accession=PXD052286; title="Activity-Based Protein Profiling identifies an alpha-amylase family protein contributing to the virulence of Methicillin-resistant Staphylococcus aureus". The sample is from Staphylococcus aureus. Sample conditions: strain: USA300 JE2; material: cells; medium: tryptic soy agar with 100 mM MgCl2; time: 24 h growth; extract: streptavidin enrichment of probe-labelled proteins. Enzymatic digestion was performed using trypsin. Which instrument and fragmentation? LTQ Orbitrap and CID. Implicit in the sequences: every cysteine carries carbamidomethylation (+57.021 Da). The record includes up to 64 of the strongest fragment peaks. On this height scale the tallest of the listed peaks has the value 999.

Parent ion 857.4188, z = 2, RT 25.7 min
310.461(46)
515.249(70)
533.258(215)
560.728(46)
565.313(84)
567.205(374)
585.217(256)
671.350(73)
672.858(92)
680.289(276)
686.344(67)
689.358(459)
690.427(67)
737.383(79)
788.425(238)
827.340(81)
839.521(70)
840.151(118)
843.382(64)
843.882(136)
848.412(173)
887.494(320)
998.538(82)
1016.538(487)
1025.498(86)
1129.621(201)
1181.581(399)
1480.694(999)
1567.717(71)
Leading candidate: (pyro)-QEENTIEVVRPSDSK [99%]
PTMs: cyclisation to pyroglutamate on the N-terminus
Monoisotopic mass: 1712.8217 Da
Precursor mass error: +0.8 ppm
Bonds covered: 10 of 14
Protein match: Large ribosomal subunit protein uL6 (rplF, Q99S36)
Protein positions: 45-59
Protein's organism: Staphylococcus aureus
Order not fixed by the main ion series: Q1-E2, N4-T5, P11-D13
Explained peaks: 515.25: y5-H2O, 533.26: y5, 565.31: y10++, 567.21: b5-H2O, 585.22: b5, 671.35: y6-H2O, 672.86: y12++, 680.29: b6-H2O, 689.36: y6, 737.38: y13++, 788.43: y7, 827.34: b7, 848.41: p-H2O++, 887.49: y8, 998.54: y9-H2O, 1016.54: y9, 1129.62: y10, 1181.58: b10, 1480.69: b13, 1567.72: b14